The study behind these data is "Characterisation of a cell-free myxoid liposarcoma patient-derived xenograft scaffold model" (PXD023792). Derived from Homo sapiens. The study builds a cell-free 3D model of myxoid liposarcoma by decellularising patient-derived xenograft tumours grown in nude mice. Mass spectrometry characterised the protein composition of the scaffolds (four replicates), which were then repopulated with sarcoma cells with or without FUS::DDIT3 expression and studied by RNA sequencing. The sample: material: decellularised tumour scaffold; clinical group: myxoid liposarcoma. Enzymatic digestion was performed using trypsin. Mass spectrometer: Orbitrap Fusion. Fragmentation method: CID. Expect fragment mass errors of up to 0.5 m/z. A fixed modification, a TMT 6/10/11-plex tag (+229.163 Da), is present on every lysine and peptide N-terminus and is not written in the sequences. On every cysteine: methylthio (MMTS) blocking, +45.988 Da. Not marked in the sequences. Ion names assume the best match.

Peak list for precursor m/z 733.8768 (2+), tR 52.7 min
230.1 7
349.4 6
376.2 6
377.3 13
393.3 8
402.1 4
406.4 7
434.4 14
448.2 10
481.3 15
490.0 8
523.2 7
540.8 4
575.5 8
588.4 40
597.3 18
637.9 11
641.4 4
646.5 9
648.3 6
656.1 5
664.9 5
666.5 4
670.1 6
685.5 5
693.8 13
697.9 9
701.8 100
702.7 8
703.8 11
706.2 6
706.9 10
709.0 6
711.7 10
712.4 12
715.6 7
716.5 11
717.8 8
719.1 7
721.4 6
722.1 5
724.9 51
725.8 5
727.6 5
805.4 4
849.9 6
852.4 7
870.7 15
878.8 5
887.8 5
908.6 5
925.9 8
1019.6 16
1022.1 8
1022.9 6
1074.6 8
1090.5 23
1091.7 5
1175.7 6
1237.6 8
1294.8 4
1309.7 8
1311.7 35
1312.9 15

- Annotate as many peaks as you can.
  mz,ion
575.5,y5
646.5,y6
870.7,y8
1019.6,y9
1090.5,y10
377.3,b1
448.2,b2
597.3,b3
715.6,y7-H2O
852.4,y8-H2O
1074.6,b8-H2O
1175.7,b9-H2O
588.4,b9-H2O(2+)
349.4,a1
716.5,y7-NH3 or b4-H2O
724.9,precursor-H2O(2+)

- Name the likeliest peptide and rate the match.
  FACHSASLTVR
Reliability: 99%